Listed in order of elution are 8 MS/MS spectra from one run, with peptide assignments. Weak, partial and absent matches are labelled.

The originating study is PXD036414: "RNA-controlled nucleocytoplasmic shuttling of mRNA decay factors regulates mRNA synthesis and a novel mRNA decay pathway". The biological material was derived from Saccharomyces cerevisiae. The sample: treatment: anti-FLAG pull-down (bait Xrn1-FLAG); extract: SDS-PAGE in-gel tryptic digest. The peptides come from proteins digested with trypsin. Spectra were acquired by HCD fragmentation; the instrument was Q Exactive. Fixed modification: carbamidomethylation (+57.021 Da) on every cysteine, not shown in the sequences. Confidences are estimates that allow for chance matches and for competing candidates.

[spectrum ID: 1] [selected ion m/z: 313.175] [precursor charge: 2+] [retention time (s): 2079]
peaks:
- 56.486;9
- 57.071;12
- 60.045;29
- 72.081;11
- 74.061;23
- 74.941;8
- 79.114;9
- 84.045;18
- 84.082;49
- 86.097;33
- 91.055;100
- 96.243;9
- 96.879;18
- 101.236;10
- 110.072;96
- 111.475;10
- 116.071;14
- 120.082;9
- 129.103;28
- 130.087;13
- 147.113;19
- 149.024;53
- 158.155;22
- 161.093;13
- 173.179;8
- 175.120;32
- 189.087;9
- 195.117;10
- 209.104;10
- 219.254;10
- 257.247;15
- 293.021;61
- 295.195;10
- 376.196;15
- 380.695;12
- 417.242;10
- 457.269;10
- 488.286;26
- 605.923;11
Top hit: unidentified

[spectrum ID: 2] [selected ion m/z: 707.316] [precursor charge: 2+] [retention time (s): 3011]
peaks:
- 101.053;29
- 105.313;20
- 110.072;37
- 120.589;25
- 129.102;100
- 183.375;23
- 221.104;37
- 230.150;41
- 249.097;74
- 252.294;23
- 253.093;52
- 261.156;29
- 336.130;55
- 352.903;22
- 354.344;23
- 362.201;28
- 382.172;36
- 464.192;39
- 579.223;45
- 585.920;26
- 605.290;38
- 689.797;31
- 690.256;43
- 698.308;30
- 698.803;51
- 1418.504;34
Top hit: unidentified

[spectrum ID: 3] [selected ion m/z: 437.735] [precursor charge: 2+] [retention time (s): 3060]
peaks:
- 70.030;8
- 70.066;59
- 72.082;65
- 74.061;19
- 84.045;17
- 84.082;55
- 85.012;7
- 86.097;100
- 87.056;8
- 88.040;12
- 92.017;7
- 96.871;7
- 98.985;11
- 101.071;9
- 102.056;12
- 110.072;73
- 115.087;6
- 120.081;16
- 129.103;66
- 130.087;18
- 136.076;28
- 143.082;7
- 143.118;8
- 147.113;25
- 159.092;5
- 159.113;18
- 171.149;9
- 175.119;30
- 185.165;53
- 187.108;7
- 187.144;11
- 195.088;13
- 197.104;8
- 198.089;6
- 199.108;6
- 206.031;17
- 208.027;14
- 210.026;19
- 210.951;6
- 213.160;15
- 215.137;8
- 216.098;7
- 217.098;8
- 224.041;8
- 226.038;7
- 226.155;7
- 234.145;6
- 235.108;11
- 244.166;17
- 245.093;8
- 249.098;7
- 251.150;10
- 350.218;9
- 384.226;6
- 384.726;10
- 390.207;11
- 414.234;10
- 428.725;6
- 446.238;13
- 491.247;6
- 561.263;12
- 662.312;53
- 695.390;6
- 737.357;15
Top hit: LVTDEAAR (prob. 65%)
Labelled peaks:
- imm V, 72.082
- imm T, 74.061
- imm E-18, 84.045
- imm L/I, 86.097
- imm D, 88.040
- imm E, 102.056
- y1, 175.119
- a2, 185.165
- b2, 213.160
- y4, 446.238
- y5, 561.263
- y6, 662.312

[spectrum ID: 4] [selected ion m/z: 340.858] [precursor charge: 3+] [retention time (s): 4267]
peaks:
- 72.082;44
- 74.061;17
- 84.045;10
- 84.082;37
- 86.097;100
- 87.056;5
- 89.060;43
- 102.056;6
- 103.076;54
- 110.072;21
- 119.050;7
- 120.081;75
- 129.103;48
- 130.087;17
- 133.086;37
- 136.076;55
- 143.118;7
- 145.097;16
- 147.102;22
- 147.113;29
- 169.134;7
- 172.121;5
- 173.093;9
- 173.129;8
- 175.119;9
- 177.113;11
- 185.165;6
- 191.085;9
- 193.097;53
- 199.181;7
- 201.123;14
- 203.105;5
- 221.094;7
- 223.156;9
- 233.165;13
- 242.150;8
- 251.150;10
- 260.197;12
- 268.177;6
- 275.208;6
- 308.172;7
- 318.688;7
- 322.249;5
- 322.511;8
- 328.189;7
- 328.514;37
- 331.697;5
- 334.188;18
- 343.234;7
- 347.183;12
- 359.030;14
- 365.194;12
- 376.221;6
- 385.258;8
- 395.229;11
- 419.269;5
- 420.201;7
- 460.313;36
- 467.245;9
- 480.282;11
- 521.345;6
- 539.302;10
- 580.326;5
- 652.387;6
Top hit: unknown

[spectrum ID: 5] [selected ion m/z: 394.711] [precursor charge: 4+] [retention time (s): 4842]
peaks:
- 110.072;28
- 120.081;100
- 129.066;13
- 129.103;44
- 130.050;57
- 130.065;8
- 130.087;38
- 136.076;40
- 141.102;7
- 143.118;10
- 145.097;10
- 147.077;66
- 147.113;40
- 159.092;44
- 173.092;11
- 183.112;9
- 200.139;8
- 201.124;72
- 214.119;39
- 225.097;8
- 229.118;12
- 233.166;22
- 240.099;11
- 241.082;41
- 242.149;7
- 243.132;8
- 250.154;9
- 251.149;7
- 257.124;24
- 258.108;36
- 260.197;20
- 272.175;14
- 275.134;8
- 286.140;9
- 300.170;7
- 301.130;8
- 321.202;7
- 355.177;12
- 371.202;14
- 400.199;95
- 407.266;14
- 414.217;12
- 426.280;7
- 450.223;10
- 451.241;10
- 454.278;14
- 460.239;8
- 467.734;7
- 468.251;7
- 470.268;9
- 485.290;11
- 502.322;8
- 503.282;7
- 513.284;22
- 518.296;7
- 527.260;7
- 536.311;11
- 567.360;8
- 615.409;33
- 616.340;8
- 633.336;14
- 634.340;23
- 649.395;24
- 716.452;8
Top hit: QERIEM[Oxidation]RDELLK (prob. 65%)
Labelled peaks:
- y1-18, 129.103
- y1-17, 130.087
- y1, 147.113
- b2-18, 240.099
- b2-17, 241.082
- b2, 258.108
- y2, 260.197
- y5-18^2, 300.170
- b3, 414.217
- y4-17, 485.290
- y4, 502.322

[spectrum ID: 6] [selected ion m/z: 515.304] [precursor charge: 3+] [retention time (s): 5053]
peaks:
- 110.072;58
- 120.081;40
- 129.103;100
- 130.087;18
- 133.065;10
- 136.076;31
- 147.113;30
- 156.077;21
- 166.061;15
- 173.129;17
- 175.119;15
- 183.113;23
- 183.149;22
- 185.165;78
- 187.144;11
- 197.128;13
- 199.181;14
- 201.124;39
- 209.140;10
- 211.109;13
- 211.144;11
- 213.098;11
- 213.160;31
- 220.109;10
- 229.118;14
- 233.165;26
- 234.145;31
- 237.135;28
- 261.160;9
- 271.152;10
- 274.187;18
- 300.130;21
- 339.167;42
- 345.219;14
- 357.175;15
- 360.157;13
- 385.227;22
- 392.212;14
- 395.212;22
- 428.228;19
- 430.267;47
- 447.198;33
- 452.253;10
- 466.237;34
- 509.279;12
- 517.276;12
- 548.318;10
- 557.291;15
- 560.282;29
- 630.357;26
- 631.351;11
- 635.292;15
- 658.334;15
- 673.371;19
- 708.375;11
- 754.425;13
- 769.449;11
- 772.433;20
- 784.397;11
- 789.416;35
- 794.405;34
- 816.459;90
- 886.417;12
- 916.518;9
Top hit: not identified

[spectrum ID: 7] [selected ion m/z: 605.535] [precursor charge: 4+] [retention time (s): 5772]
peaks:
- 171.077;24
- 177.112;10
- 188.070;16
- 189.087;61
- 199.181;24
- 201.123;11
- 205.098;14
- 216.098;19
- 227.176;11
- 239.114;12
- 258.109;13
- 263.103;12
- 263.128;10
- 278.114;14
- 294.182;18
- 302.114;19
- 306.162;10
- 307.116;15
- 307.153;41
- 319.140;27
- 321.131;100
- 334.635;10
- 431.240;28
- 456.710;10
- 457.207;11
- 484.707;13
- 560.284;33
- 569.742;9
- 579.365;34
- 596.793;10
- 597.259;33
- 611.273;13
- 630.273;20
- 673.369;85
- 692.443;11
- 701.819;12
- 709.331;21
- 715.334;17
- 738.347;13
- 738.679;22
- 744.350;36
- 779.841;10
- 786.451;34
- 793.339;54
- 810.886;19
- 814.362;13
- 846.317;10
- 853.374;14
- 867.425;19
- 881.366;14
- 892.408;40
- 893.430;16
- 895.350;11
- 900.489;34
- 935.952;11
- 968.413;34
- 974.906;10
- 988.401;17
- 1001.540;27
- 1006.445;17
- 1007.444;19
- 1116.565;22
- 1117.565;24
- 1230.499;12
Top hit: no confident match

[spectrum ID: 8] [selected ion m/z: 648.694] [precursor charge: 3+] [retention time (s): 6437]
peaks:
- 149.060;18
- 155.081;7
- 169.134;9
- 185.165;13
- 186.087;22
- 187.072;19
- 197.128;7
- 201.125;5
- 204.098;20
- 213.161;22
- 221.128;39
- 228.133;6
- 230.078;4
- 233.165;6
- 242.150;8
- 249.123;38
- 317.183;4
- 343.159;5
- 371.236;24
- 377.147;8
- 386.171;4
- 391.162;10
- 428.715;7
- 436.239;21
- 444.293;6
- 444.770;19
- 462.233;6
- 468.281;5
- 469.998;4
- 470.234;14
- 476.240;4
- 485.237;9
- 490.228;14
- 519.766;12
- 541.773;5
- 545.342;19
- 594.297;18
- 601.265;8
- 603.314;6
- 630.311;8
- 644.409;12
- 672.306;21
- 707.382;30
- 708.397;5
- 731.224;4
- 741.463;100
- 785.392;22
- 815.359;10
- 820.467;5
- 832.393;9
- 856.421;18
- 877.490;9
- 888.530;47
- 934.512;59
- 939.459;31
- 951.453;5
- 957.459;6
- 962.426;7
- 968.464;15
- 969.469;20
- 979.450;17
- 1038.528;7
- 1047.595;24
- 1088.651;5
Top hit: not identified